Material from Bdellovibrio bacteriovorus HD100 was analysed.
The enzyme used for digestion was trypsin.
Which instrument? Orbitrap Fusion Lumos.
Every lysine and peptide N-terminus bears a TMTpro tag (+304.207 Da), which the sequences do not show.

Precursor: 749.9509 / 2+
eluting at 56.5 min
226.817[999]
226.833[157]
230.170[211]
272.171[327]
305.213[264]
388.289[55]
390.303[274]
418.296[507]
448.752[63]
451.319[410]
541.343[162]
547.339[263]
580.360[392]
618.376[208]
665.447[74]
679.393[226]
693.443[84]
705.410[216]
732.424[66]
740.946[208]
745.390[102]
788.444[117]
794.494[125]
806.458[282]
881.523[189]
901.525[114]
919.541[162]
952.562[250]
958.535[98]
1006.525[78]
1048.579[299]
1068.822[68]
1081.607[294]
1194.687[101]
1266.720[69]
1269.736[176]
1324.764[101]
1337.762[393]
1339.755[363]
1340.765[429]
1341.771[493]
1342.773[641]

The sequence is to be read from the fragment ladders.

From precursor m/z 749.9509 and charge 2+, the neutral mass comes to 1497.887 Da.

y series, read from the C-terminus, beginning at water plus a proton (19.018):
y1 451.319: +432.301 = K(+304.21)
y2 580.360: +129.041 = E
y3 693.443: +113.083 = L/I
y4 794.494: +101.051 = T
y5 881.523: +87.029 = S
y6 952.562: +71.039 = A
y7 1081.607: +129.045 = E
Beyond the last y ion, up to the whole peptide (MH+): 417.29 = L/I with the terminal +304.21

The b ions, taken from the N-terminus, build up from a proton (1.007):
b1 418.296: +417.289 = L/I with the terminal +304.21
b2 547.339: +129.043 = E
b3 618.376: +71.037 = A
b4 705.410: +87.034 = S
b5 806.458: +101.048 = T
b6 919.541: +113.083 = L/I
b7 1048.579: +129.038 = E
Last b ion to whole peptide (MH+, less water): 432.30 = K(+304.21)

The peptide in the match is IEASTIEK, at 1497.890 Da by calculation. The steps do not tell L from I, so the letters chosen there are not shown by the ladders.

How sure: 99%
Ion assignments:
418.296 → b1
451.319 → y1
580.360 → y2
1048.579 → b7
1081.607 → y7
806.458 → b5
390.303 → a1
305.213 → cleaved tag
547.339 → b2
952.562 → y6
705.410 → b4
618.376 → b3
740.946 → precursor-H2O²⁺
881.523 → y5
919.541 → b6
794.494 → y4
788.444 → b5-H2O
901.525 → b6-H2O
693.443 → y3